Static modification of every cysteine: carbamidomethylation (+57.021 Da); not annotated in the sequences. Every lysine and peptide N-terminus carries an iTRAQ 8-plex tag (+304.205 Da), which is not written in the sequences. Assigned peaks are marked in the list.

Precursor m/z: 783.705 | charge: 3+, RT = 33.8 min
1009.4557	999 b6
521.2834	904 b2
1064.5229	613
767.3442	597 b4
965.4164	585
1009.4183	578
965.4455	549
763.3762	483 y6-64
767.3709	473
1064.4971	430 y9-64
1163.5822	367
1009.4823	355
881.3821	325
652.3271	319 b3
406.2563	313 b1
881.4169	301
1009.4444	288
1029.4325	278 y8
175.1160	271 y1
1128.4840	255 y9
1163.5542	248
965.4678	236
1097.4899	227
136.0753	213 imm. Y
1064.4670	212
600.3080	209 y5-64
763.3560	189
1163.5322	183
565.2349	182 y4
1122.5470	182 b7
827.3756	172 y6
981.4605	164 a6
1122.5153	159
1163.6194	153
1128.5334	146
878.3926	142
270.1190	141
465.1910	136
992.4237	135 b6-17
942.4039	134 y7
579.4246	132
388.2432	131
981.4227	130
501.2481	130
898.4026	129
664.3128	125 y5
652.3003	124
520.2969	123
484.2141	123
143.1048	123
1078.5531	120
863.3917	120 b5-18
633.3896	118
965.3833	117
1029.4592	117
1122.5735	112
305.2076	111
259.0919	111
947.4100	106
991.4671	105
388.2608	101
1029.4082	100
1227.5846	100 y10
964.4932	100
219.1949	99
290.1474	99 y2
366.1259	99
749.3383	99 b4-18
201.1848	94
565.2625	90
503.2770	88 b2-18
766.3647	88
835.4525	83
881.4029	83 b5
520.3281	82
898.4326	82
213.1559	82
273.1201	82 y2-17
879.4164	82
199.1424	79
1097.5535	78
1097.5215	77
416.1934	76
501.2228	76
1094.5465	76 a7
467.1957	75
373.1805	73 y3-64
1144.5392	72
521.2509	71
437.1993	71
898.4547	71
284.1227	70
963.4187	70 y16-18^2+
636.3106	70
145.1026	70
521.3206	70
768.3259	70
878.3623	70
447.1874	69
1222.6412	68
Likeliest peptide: TDMDNQIVVSDYVQM(ox)DR
Confidence in the match: firm, 99%
Formula: C90[13C]7H157N26[15N]O36S2
Calculated mass: 2348.0931 Da
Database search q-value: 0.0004
From protein: T-complex protein 1 subunit delta (CCT4, A0ABI7VRY6)
Location: 347-363

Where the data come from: The sample derives from Felis catus. Sample details: time: 7 days post-infection. Protein cleavage by trypsin. Spectra were acquired on TripleTOF 5600.